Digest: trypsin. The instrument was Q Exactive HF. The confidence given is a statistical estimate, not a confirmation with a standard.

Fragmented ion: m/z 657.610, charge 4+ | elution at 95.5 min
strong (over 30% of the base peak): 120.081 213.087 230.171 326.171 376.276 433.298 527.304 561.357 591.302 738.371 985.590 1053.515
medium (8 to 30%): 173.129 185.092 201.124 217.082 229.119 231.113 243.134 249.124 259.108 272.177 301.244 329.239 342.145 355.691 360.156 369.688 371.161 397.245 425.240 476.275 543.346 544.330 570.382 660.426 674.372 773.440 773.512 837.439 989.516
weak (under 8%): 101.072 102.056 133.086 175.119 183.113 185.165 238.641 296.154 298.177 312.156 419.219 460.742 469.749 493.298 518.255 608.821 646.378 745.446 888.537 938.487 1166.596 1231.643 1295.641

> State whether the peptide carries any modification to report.
Yes, the peptide is modified: a TMT 6/10/11-plex tag on the N-terminus, oxidation on M2 and a TMT 6/10/11-plex tag on K19.

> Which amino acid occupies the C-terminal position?
Residue: lysine (K).

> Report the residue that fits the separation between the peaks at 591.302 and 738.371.
They sit 147.069 apart, and that matches phenylalanine (F) (residue mass 147.068).

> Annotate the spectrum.
y(1) +K(+229.16) (376.276), y(2) +G (433.298), y(3) +Q (561.357), y(4) +V (660.426), y(5) +L (773.512), y(6) +D (888.537), y(7) +P (985.590), y(7)++ (493.298), b(1) +(+229.16)-V (329.239), b(2) +M(+15.99) (476.275), b(3) +D (591.302), b(4) +F (738.371), b(5) +V (837.439), b(6) +T (938.487), b(7) +D (1053.515), b(8) +L (1166.596), b(9) +E (1295.641), y(3)-H2O (543.346), y(3)-NH3 (544.330), b(3)-CH4SO (527.304), b(4)-CH4SO (674.372), b(5)-CH4SO (773.440), b(7)-CH4SO (989.516), b(9)-CH4SO (1231.643), a(1) (301.244), internal-VT-CO (173.129), internal-VT-H2O (183.113), internal-PD-CO (185.092), internal-VT (201.124), internal-PD (213.087), internal-TD (217.082), internal-DL (229.119), internal-FT-H2O (231.113), internal-LE (243.134), internal-FT (249.124), internal-TVP (298.177), internal-VPD (312.156), internal-PDL (326.171), internal-VPDL (425.240), immonium Q (101.072), immonium E (102.056), immonium F (120.081), whole tag (230.171)

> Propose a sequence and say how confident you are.
(+229.16)-VM(+15.99)DFVTDLEFTVPDLVQGK(+229.16)
Probability: 0.99
Competing matches: -